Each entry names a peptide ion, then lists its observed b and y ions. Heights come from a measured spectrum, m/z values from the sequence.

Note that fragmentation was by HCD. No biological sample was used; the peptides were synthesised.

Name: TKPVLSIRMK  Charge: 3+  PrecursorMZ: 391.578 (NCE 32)
147.11	9	y1
230.15	11	b2
278.15	3	y2
317.69	2	y5^2
327.20	1	b3
374.23	5	y6^2
423.77	4	y7^2
426.27	2	b4
434.25	6	y3
472.29	24	y8^2
547.34	10	y4
634.37	54	y5
747.45	100	y6
846.52	31	y7

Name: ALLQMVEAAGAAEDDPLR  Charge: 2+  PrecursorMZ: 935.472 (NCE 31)
175.12	12	y1
185.13	24	b2
298.21	17	b3
385.26	100	y3
426.27	11	b4
500.28	23	y4
557.31	12	b5
615.31	9	y5
656.38	4	b6
744.35	7	y6
785.42	2	b7
815.39	17	y7
856.46	3	b8
886.43	12	y8
943.45	58	y9
1014.49	41	y10
1085.52	38	y11
1214.56	52	y12
1313.63	36	y13
1444.67	24	y14
1572.73	4	y15
1685.82	1	y16

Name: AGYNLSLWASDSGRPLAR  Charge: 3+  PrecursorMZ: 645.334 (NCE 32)
129.07	2	b2
175.12	6	y1
292.13	4	b3
378.73	22	y7^2
406.17	5	b4
436.24	1	y8^2
456.29	6	y4
479.76	5	y9^2
515.28	17	y10^2
519.26	4	b5
608.32	43	y11^2
664.86	33	y12^2
708.37	100	y13^2
756.45	4	y7
764.92	30	y14^2
821.94	29	y15^2
903.47	3	y16^2
931.98	4	y17^2

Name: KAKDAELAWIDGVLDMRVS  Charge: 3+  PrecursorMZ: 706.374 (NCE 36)
106.05	7	y1
200.14	7	b2
205.12	3	y2
328.23	7	b3
360.69	2	y6^2
361.22	7	y3
378.72	3	b7^2
414.23	8	b8^2
443.26	3	b4
492.26	100	y4
507.27	24	b9^2
514.30	6	b5
563.82	5	b10^2
607.29	42	y5
621.33	5	b11^2
643.34	15	b6
649.84	6	b12^2
699.37	6	b13^2
720.37	65	y6
756.43	16	b7
819.44	10	y7
827.46	57	b8
876.46	55	y8
959.49	2	y17^2
991.49	82	y9
1013.54	33	b9
1104.57	19	y10
1126.63	3	b10
1290.65	2	y11
1298.67	3	b12

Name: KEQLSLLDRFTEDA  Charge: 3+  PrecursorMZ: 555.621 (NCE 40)
205.08	100	y2
258.14	22	b2
293.66	10	b5^2
386.20	36	b3
499.29	22	b4
542.31	20	b9^2
586.32	33	b5
615.85	7	b10^2
666.37	9	b11^2
699.40	31	b6
730.89	7	b12^2
738.34	11	y6
788.40	9	b13^2
853.37	40	y7
927.51	5	b8
966.45	24	y8
1079.54	5	y9

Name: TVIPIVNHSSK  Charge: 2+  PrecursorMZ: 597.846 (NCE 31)
147.11	1	y1
201.12	75	b2
234.14	1	y2
314.21	7	b3
321.18	2	y3
392.72	1	y7^2
441.25	69	y8^2
458.24	5	y4
497.79	16	y9^2
572.28	8	y5
671.35	18	y6
784.43	9	y7
881.48	100	y8
994.57	11	y9

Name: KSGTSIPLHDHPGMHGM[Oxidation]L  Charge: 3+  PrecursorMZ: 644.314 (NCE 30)
132.10	22	y1
216.13	17	b2
279.14	17	y2
336.16	15	y3
379.67	7	y7^2
448.20	20	y8^2
473.22	33	y4
505.71	9	y9^2
518.77	41	b10^2
574.24	17	y10^2
574.32	30	b6
587.30	48	b11^2
630.78	9	y11^2
661.28	11	y6
664.34	11	b13^2
679.31	100	y12^2
729.86	22	b14^2
735.85	7	y13^2
758.33	87	y7
779.37	15	y14^2
798.39	30	b15^2
826.90	33	b16^2
858.40	46	y16^2
895.39	24	y8
901.92	93	y17^2
921.52	9	b9
1010.42	17	y9
1036.54	20	b10
1147.48	11	y10
1357.61	24	y12

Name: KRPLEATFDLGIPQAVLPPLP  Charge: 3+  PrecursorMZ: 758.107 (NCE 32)
116.07	100	y1
229.15	3	y2
326.21	5	y3
423.26	57	y4
529.79	4	b9^2
536.34	2	y5
586.33	3	b10^2
614.84	13	b11^2
671.38	26	b12^2
719.91	2	b13^2
783.94	12	b14^2
796.47	1	b7
819.45	34	b15^2
868.99	50	b16^2
925.53	31	b17^2
974.06	3	b18^2
1022.58	4	b19^2
1058.56	6	b9
1079.13	4	b20^2
1171.65	2	b10
1228.67	7	b11
1341.75	14	b12

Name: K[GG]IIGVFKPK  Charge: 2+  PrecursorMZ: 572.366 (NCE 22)
147.11	7	y1
244.17	49	y2
356.23	44	b2
372.26	7	y3
469.31	40	b3
519.33	15	y4
618.40	5	y5
625.40	24	b5
675.42	47	y6
772.47	12	b6
788.50	100	y7
900.57	37	b7
901.59	16	y8

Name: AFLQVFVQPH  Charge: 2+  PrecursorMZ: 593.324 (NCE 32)
156.08	18	y1
219.11	58	b2
253.13	100	y2
314.17	2	y5^2
332.20	16	b3
381.19	12	y3
427.73	3	y7^2
460.26	8	b4
480.26	13	y4
484.27	2	y8^2
559.32	4	b5
627.32	33	y5
706.39	1	b6
726.39	33	y6
854.45	10	y7
967.54	6	y8